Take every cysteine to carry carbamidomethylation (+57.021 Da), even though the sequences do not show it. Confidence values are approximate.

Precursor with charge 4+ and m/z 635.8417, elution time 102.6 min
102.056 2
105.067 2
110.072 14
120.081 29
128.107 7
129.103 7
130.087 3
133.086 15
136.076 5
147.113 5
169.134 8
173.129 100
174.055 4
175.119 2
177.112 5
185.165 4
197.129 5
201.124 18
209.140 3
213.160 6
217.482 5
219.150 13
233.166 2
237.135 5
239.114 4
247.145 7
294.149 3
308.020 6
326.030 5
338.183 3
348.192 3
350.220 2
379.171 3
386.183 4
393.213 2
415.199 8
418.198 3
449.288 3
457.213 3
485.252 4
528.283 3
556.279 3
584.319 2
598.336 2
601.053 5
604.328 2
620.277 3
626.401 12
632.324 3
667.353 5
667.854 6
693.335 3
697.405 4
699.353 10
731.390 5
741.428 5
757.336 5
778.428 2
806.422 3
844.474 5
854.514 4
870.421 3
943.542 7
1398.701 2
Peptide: SIFVFTHVLVPVW[Dioxidation]IIHYYM[Oxidation]K [very low, 35%]
Peak annotations:
- 173.129: a2
- 120.081: immonium F
- 201.124: b2
- 110.072: immonium H
- 219.150: FV-CO internal
- 699.353: y10^2+
- 169.134: VP-CO internal
- 415.199: PVW[Dioxidation] internal
- 247.145: FV internal
- 129.103: y1-H2O
- 667.854: y10-CH4SO^2+ isotope
- 213.160: VL internal
- 667.353: y10-CH4SO^2+
- 147.113: y1
- 237.135: HV internal
- 136.076: immonium Y
- 197.129: VP internal
- 757.336: y5
- 185.165: VL-CO internal
- 386.183: FTH internal
- 485.252: VFTH internal
- 239.114: TH internal
- 348.192: b3
- 130.087: y1-NH3
- 620.277: y4
- 457.213: y3
- 870.421: y6
- 209.140: HV-CO internal
- 556.279: y4-CH4SO
- 338.183: THV internal
- 449.288: HVLV internal
- 693.335: y5-CH4SO
- 806.422: y6-CH4SO
- 528.283: PVW[Dioxidation]I internal
- 379.171: y5^2+
- 294.149: y2
- 393.213: y3-CH4SO
- 350.220: HVL internal
- 778.428: PVW[Dioxidation]IIH internal

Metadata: Taxonomy: Homo sapiens. Sample conditions: strain: U2OS; material: cells; treatment: MG132 (proteasome inhibitor); dose: 10 µM; time: 4 h; medium: DMEM with 10% fetal bovine serum; extract: diGly (K-ε-GG) antibody enrichment; fraction: pool P1. Protein digestion was performed with trypsin. Acquisition details: instrument Q Exactive, fragmentation HCD.